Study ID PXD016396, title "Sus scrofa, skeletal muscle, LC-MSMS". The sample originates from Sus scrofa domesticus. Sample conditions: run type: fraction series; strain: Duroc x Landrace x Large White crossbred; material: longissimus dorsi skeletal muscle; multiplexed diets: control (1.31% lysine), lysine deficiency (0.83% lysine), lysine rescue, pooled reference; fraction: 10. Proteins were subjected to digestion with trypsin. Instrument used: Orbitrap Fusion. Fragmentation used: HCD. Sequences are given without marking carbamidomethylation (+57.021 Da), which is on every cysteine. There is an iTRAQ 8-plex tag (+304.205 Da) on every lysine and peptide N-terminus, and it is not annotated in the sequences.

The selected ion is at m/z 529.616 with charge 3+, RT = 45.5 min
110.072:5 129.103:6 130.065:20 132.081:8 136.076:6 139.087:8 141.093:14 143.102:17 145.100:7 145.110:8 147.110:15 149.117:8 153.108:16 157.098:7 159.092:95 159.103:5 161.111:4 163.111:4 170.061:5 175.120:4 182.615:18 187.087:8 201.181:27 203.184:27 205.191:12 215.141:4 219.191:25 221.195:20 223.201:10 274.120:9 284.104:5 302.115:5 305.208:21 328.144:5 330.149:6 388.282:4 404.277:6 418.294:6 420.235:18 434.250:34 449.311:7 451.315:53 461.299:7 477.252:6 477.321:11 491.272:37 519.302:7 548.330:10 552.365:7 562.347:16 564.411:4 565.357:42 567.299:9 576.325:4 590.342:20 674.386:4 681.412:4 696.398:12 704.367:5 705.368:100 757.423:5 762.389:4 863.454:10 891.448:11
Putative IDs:
1) EGVDWMNK | 0.99
Calculated monoisotopic mass: 1585.8384 Da
Bonds covered: 7 of 7
Neutral mass: 1585.826 Da
Assigned peaks: 451.32: y1, 565.36: y2, 696.40: y3, 434.25: b1, 491.27: b2, 590.34: b3, 705.37: b4, 891.45: b5, 548.33: y2-NH3, 562.35: a3, 863.45: a5, 129.10: internal GV-CO, 157.10: internal GV, 159.09: imm W, 305.21: cleaved tag